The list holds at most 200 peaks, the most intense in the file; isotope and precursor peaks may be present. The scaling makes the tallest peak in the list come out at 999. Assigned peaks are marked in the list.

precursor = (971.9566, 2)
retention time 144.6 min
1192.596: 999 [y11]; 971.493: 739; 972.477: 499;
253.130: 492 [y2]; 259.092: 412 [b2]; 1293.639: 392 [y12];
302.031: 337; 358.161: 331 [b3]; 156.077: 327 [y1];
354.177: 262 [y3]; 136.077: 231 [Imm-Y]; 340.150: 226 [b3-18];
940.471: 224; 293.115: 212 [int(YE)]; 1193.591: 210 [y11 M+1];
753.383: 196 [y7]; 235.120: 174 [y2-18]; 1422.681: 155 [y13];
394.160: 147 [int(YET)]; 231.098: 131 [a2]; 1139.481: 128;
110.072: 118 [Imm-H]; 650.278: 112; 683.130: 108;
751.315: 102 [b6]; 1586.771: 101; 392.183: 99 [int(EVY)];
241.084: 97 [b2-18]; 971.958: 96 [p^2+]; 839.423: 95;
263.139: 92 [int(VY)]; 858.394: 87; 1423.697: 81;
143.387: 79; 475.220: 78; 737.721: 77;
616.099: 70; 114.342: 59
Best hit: EEVYETPENVSQAITPH (very high, 99%)
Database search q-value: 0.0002
Source protein: Isoform 6 of Titin (TTN, Q8WZ42-6)
Location: 3862-3878
Taxon: Homo sapiens
Measured neutral mass: 1941.899 Da

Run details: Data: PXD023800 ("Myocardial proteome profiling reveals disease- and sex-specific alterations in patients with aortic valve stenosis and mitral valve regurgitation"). Species sampled: Homo sapiens. Experimental condition: run type: pooled QC; method: Q Exactive HF-X, label-free data-dependent acquisition, unfractionated. Digested with trypsin. Ion dissociation was performed by HCD.